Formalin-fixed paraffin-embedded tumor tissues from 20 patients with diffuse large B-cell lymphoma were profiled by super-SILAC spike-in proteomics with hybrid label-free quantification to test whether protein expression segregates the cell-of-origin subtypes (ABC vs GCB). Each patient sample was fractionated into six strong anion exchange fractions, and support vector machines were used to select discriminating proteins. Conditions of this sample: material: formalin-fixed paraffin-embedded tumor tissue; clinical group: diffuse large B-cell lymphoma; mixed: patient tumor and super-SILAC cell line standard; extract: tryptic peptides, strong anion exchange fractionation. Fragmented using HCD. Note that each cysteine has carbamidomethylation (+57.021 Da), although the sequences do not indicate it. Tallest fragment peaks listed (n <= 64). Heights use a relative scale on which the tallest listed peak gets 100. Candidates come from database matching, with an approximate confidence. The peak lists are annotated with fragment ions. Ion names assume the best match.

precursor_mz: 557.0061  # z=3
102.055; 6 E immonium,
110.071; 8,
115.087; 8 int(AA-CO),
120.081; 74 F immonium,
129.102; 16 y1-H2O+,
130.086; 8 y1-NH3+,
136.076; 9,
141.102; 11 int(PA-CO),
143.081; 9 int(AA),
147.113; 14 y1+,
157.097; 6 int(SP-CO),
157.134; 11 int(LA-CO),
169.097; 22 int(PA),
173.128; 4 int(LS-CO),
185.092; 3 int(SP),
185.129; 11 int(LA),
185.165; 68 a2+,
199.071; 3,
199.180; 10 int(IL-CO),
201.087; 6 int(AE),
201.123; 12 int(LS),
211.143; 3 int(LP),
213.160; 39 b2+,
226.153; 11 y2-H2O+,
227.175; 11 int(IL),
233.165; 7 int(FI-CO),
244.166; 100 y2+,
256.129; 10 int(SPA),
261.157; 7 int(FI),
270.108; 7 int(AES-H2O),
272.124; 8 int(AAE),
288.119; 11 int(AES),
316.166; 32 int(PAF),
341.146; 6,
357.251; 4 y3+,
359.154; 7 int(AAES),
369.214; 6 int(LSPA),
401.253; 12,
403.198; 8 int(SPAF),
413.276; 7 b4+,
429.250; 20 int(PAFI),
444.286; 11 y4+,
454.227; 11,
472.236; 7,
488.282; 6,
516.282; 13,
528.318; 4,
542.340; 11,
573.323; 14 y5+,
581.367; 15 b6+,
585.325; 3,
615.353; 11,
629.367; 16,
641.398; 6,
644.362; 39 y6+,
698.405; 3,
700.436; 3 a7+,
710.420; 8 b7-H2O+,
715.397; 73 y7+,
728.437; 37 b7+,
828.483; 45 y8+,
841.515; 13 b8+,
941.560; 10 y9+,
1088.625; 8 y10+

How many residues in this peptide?
It contains 16 residues.

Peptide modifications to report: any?
No modification to report.

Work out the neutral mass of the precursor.
That works out to 1667.996 Da: (m/z − 1.00728) × 3.

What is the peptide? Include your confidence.
IVLSPAFILAAESLPK, probability 99%

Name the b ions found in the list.
b2, b4, b6, b7 and b8.

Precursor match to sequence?
The calculated m/z equals 557.0027; accordingly, the error equals +6.1 ppm.